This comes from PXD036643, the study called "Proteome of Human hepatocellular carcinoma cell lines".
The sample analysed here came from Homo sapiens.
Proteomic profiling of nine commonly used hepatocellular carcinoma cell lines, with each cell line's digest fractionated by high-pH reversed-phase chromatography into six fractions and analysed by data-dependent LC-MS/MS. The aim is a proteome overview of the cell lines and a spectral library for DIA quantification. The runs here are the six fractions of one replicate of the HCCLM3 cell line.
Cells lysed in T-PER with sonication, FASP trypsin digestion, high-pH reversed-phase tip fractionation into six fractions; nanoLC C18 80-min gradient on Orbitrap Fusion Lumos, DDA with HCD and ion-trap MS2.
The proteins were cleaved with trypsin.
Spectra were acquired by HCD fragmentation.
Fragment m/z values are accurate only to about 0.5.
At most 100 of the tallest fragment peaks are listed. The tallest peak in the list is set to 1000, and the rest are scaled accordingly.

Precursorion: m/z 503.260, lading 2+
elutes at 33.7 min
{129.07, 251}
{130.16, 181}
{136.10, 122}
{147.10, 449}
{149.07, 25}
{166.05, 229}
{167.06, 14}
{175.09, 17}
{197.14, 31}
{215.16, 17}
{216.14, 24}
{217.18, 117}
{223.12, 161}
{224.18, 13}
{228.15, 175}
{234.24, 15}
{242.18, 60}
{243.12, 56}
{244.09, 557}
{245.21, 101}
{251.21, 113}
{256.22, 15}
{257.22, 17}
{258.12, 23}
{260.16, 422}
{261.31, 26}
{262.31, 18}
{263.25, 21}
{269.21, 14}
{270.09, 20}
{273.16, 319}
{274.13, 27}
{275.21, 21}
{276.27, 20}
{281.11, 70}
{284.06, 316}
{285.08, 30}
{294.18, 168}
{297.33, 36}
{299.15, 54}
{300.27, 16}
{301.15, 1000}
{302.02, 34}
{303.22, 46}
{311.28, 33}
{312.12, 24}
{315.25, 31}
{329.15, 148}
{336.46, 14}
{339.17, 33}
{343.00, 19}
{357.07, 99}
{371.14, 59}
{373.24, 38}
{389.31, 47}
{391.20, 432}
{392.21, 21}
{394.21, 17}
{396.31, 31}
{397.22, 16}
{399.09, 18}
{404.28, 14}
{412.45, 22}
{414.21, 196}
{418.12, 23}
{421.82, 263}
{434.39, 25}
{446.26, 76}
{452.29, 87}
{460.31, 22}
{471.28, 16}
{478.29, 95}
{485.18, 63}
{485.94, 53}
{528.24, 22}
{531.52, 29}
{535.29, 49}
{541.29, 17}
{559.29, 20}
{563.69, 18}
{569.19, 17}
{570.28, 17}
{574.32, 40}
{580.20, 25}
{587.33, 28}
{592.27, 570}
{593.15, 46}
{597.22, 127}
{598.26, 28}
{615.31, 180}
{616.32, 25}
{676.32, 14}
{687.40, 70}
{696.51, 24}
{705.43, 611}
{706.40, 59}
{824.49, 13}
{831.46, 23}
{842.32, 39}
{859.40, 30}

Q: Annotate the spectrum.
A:
- y1-H2O, 129.07
- y1, 147.10
- a2, 273.16
- y2, 294.18
- b2, 301.15
- y3-H2O, 373.24
- y3, 391.20
- y3 isotope, 392.21
- b3, 414.21
- y8 2+, 421.82
- y4-H2O, 460.31
- y4, 478.29
- b5, 528.24
- y5, 535.29
- y6-H2O, 574.32
- a6, 587.33
- y6, 592.27
- y6 isotope, 593.15
- b6-H2O, 597.22
- b6-H2O isotope, 598.26
- b6, 615.31
- b6 isotope, 616.32
- y7-H2O, 687.40
- y7, 705.43
- y7 isotope, 706.40
- a8, 831.46
- b8, 859.40

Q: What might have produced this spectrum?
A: YHIGGSPFK (99%)

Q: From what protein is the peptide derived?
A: Filamin-A (FLNA, P21333), residues 2505 to 2513.